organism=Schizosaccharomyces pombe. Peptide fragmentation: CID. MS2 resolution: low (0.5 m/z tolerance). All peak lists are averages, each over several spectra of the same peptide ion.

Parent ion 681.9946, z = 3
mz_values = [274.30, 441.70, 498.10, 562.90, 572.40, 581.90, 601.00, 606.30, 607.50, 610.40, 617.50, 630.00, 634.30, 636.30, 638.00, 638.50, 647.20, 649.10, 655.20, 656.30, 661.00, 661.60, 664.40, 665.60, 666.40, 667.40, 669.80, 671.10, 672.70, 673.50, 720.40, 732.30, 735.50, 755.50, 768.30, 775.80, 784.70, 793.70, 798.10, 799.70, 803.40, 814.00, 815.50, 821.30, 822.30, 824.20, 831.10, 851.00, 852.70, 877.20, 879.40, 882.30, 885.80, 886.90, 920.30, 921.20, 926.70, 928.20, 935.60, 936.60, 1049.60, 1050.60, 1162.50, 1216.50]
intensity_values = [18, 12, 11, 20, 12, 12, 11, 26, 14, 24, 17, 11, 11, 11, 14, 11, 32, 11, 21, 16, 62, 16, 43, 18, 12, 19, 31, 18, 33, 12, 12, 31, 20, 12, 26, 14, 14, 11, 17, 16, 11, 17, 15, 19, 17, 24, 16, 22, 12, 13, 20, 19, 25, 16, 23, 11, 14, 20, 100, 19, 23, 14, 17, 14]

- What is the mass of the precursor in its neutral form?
  Result 2042.962 Da; calc: (m/z − 1.00728) × 3.

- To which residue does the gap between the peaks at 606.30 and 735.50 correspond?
  The distance between the peaks is 129.20, which fits the residue mass of glutamate (E), 129.04.

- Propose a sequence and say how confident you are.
  STFNEELVELFENM[+15.9949]AVR, very strong, 99%

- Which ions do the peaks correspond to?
  274.30: y2, 606.30: y5, 735.50: y6, 882.30: y7, 562.90: y9(2+), 798.10: y13(2+), 821.30: b7, 920.30: b8, 1049.60: b9, 1162.50: b10, 581.90: b10(2+), 885.80: b15(2+), 935.60: b16(2+), 803.40: b7-18, 921.20: b8 isotope, 1050.60: b9 isotope